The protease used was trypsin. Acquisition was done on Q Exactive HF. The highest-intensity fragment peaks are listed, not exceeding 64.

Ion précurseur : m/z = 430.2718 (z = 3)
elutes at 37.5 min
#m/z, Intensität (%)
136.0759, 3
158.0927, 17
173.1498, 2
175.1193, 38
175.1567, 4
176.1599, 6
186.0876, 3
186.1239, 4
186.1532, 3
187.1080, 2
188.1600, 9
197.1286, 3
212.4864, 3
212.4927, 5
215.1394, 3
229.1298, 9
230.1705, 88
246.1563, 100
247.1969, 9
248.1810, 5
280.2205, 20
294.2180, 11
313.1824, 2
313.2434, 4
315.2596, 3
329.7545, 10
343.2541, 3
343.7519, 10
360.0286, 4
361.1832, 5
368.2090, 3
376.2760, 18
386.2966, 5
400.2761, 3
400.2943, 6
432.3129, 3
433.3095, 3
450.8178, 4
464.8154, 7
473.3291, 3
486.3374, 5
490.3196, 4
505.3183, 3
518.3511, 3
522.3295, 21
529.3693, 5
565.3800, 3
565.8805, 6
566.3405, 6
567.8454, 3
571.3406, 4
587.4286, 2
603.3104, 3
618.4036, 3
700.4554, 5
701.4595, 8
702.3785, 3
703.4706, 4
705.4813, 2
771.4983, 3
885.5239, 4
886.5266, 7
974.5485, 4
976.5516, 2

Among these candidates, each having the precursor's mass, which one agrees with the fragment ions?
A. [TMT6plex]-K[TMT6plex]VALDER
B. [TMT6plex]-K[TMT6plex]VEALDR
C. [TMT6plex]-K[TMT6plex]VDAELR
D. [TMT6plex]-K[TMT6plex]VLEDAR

[TMT6plex]-K[TMT6plex]VLEDAR, option D.

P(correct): 0.99
Ions assigned: 175.1193: y1, 246.1563: y2, 361.1832: y3, 603.3104: y5, 702.3785: y6, 587.4286: b1, 294.2180: b1++, 343.7519: b2++, 400.2943: b3++, 464.8154: b4++, 522.3295: b5++, 158.0927: y1-NH3, 229.1298: y2-NH3, 230.1705: intact tag